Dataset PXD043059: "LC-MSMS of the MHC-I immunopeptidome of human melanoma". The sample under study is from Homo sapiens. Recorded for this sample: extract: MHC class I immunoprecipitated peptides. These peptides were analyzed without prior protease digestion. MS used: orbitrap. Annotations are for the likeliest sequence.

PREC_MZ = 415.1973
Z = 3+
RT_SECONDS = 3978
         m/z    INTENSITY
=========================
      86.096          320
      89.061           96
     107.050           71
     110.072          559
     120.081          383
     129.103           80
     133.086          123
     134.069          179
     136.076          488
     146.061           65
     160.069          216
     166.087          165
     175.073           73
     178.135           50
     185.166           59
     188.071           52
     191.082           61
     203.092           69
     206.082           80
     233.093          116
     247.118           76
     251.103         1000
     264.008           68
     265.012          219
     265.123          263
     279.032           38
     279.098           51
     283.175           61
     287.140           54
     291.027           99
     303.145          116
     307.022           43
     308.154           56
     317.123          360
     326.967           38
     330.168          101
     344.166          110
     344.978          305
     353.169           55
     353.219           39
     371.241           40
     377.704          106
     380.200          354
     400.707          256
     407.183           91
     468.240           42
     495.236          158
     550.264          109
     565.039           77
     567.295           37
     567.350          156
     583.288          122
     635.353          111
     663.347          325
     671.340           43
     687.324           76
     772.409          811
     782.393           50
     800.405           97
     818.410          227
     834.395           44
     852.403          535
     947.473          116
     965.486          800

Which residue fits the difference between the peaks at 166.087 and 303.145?
Peak-to-peak difference 137.058; matches histidine (H), residue mass 137.059.

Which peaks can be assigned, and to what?
166.087 [y1+ +F], 303.145 [y2+ +H], 852.403 [y6+], 965.486 [y7+ +L], 279.098 [b2+ +DY], 834.395 [y6-H2O+], 947.473 [y7-H2O+], 251.103 [a2+], 371.241 [int. LTR], 550.264 [int. TRYE], 86.096 [imm(L/I)], 110.072 [imm(H)], 120.081 [imm(F)], 136.076 [imm(Y)]

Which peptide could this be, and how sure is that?
DYLTRYEHF [highly likely, 95%]

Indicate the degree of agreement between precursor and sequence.
The calculated m/z is 415.1963, so the error is +2.5 ppm.

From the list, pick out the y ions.
y1, y2, y6 and y7.